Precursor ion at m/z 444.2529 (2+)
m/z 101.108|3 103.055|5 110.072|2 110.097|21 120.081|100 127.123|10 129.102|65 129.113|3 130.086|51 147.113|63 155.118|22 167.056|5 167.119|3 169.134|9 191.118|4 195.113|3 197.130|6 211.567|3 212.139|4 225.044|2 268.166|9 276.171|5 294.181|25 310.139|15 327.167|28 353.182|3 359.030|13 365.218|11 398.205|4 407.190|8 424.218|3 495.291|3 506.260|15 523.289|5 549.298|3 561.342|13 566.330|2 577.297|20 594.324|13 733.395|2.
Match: [Delta:H(2)C(2)]-KGDPVAFK
Estimated confidence: probable
Mods: an acetaldehyde adduct on the N-terminus
Theoretical neutral mass: 886.4913 Da
Share of listed intensity explained: 88%
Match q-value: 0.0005
Source protein: Acetyl-CoA acetyltransferase (phaA, P14611)
Measured neutral mass: 886.491 Da
Order not fixed by the main ion series: none
What each peak is:
m/z 101.108: Imm-K
m/z 120.081: Imm-F
m/z 127.123: a1
m/z 129.102: y1-H2O
m/z 130.086: y1-NH3
m/z 147.113: y1
m/z 155.118: b1
m/z 169.134: PV-CO internal
m/z 195.113: b2-NH3
m/z 197.130: PV internal
m/z 212.139: b2
m/z 268.166: PVA internal
m/z 276.171: y2-H2O
m/z 294.181: y2
m/z 310.139: b3-NH3
m/z 327.167: b3
m/z 365.218: y3
m/z 407.190: b4-NH3
m/z 424.218: b4
m/z 495.291: a5
m/z 506.260: b5-NH3
m/z 523.289: b5
m/z 561.342: y5
m/z 566.330: a6
m/z 577.297: b6-NH3
m/z 594.324: b6
m/z 733.395: y7

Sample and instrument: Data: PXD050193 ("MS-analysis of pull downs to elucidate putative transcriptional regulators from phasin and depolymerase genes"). The biological material was derived from Cupriavidus necator H16. Biotinylated promoter DNA on streptavidin magnetic beads pulled down proteins from French-press lysates. Eluates were separated by SDS-PAGE, then in-gel reduced, alkylated and trypsin-digested, and desalted on C18 StageTips. Analysis used a 50 cm C18 nanoLC column on a Q Exactive HF, DDA top10 HCD. Sample conditions: strain: Re2058/pCB113 (derived from H16); material: promoter pull-down eluate from crude protein extract; medium: mineral salts medium with canola oil and urea; treatment: promoter DNA pull-down. Proteins were proteolysed with trypsin. Recorded on Q Exactive HF. The software merged each recognised isotope cluster into one peak at charge 1.